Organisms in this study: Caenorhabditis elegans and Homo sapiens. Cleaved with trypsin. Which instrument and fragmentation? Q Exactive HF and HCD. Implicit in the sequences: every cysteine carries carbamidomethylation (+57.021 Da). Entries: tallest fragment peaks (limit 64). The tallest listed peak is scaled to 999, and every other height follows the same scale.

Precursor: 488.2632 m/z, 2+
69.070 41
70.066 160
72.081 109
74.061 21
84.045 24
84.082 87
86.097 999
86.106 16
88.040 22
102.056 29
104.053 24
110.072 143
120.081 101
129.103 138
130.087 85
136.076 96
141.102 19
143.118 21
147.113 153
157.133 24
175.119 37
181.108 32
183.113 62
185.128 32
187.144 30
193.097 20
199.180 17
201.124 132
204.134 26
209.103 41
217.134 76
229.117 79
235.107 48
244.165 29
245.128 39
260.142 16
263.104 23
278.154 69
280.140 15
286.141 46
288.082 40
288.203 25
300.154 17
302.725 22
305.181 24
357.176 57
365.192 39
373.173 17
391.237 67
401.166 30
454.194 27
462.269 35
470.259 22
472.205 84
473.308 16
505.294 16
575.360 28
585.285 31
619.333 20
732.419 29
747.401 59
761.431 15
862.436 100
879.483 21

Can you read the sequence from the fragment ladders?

Neutral mass 974.512 Da (precursor m/z 488.2632, 2+).

y ladder as read from the C-terminus, with water plus a proton (19.018) as the base:
y1 147.113: +128.095 = K
y2 278.154: +131.041 = M
y3 391.237: +113.083 = L/I
y4 462.269: +71.032 = A
y5 575.360: +113.091 = L/I
y7 747.401: +172.041 = maybe D + G; order not shown
y8 862.436: +115.035 = D
Step from the last y ion to MH+: 113.08 = L/I

b series, reading in from the N-terminus, initial value a proton (1.007):
b2 229.117: +228.110 = maybe D + L/I, or E + V, or M + P; order not shown
b3 286.141: +57.024 = G
b4 401.166: +115.025 = D
b6 585.285: +184.119 = maybe A + L/I; order not shown
From the last b ion up to MH+ less water: 372.22 = a gap of unknown composition

Assigned peptide IDGDLALMK, theoretical mass 974.511 Da. These steps cannot tell L from I.

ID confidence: 0.99
Peak identities:
ion	m/z
y1	147.11
y2	278.15
y3	391.24
y4	462.27
y5	575.36
y7	747.40
y8	862.44
b2	229.12
b3	286.14
b4	401.17
b6	585.29
y1-H2O	129.10
y1-NH3	130.09
y2-H2O	260.14
a2	201.12
a4	373.17
internal LA-CO	157.13
internal LA	185.13
internal DGD	288.08
internal DLA	300.15
internal GDLA	357.18
immonium K-NH3	84.08
immonium L/I	86.10
immonium D	88.04
immonium M	104.05